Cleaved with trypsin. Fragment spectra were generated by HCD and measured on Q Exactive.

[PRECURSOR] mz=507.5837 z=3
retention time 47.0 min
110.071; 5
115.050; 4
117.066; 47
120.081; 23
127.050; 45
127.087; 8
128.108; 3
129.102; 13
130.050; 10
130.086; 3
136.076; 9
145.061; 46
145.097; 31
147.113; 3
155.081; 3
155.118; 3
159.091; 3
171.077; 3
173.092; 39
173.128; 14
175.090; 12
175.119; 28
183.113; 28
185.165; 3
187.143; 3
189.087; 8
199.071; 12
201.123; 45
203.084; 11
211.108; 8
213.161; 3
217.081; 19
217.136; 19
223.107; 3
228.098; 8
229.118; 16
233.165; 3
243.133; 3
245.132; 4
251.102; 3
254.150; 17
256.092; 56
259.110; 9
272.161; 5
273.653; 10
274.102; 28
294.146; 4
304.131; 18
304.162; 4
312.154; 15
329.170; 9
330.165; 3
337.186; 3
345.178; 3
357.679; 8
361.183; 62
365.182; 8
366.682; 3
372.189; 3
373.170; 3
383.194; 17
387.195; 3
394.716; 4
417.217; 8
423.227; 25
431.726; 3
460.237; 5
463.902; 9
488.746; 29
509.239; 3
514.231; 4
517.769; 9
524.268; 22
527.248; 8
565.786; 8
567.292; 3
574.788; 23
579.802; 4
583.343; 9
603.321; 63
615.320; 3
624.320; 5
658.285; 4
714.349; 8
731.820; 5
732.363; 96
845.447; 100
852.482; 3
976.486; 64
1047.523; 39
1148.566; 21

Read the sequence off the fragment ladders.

The precursor at m/z 507.5837 with charge 3+ has a neutral mass of 1519.729 Da.

y series, read from the C-terminus, beginning at water plus a proton (19.018):
y1 175.119: +156.101 = R
y2 304.162: +129.043 = E
y3 361.183: +57.021 = G
y? 603.321: +242.138 = a gap that could be E + L/I, or K + N
y? 732.363: +129.042 = E
y? 845.447: +113.084 = L/I
y? 976.486: +131.039 = M
y? 1047.523: +71.037 = A
y? 1148.566: +101.043 = T
The whole peptide (MH+) lies 372.17 above the last y ion, matching tentatively W + W

b series (read from the N-terminus; start 1.007, a proton):
b2 145.061: +144.054 = a gap that could be G + S
b3 274.102: +129.041 = E
b4 373.170: +99.068 = V

These singly charged ions give only part of the sequence: {144.054}EVTAMLE{242.138}GER. Mass does not tell L from I, so L stands for either.

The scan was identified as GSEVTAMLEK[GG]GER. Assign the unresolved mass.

144.054: GS, 144.053 by calculation
242.138: K[GG], 242.138 by calculation
The peptide's calculated mass is 1519.730 Da.

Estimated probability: 99%
Annotated peaks:
- y1, 175.119
- y2, 304.162
- y3, 361.183
- y4, 603.321
- y5, 732.363
- y5²⁺, 366.682
- y6, 845.447
- y6²⁺, 423.227
- y7, 976.486
- y7²⁺, 488.746
- y8, 1047.523
- y8²⁺, 524.268
- y9, 1148.566
- y9²⁺, 574.788
- y10²⁺, 624.320
- b2, 145.061
- b3, 274.102
- b4, 373.170
- y5-H2O, 714.349
- y5-H2O²⁺, 357.679
- y9-H2O²⁺, 565.786
- y10-H2O²⁺, 615.320
- b2-H2O, 127.050
- b3-H2O, 256.092
- b6-H2O, 527.248
- b7-H2O, 658.285
- a2, 117.066
- a4, 345.178
- internal-TA-CO, 145.097
- internal-TA-H2O, 155.081
- internal-TA, 173.092
- internal-VT-CO, 173.128
- internal-AM-CO, 175.090
- internal-VT-H2O, 183.113
- internal-SE-CO, 189.087
- internal-SE-H2O, 199.071
- internal-VT, 201.123
- internal-AM, 203.084
- internal-EV-H2O, 211.108
- internal-SE, 217.081
- internal-ML-CO, 217.136
- internal-EV, 229.118
- internal-LE, 243.133
- internal-ML, 245.132
- internal-VTA-H2O, 254.150
- internal-VTA, 272.161
- internal-TAM, 304.131
- internal-EVT-H2O, 312.154
- internal-EVT, 330.165
- internal-EK[GG], 372.189
- internal-TAML, 417.217